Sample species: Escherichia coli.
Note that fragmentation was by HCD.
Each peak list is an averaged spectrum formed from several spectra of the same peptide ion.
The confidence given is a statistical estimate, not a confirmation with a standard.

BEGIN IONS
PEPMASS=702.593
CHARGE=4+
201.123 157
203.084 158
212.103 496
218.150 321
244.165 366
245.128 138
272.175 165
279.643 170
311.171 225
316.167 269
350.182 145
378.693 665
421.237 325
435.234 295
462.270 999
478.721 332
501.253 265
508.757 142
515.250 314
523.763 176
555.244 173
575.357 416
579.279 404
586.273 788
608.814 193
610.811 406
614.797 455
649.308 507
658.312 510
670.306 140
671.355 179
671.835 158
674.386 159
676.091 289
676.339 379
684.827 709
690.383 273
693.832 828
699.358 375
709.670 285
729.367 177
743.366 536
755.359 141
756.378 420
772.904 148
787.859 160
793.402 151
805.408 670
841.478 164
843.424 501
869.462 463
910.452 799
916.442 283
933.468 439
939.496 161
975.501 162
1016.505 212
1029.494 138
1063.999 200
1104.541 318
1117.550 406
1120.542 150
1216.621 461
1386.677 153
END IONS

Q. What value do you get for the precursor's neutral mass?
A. Multiplying (m/z − 1.00728) by 4 gives a neutral mass of 2806.343 Da.

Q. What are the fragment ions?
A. y2 at 218.150; y4 at 462.270; y5 at 575.357; y6 at 690.383; y7 at 805.408; y8 at 933.468; b4 at 586.273; b5 at 699.358; b5 2+ at 350.182; b6 at 756.378; b6 2+ at 378.693; b7 at 869.462; b7 2+ at 435.234; b8 at 1029.494; b8 2+ at 515.250; b9 2+ at 579.279; b10 2+ at 614.797; b11 2+ at 658.312; b12 2+ at 693.832; b13 2+ at 743.366; y2-NH3 at 201.123; y8-NH3 at 916.442; b11-H2O 2+ at 649.308; b12-H2O 2+ at 684.827; a5 at 671.355; a7 at 841.478; internal PF at 245.128; internal PFA at 316.167

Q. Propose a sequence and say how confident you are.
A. YREHLGLC(cam)QASAVVM(ox)T(ac)QDDLPFAK - near certain

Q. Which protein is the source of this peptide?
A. UDP-3-O-(3-hydroxymyristoyl)glucosamine N-acyltransferase (lpxD, P21645), residues 47 to 70.

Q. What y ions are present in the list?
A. y2, y4, y5, y6, y7 and y8.

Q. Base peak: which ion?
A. m/z 462.270 is assigned as y4, that is, the last 4 residues (PFAK), charge 1+.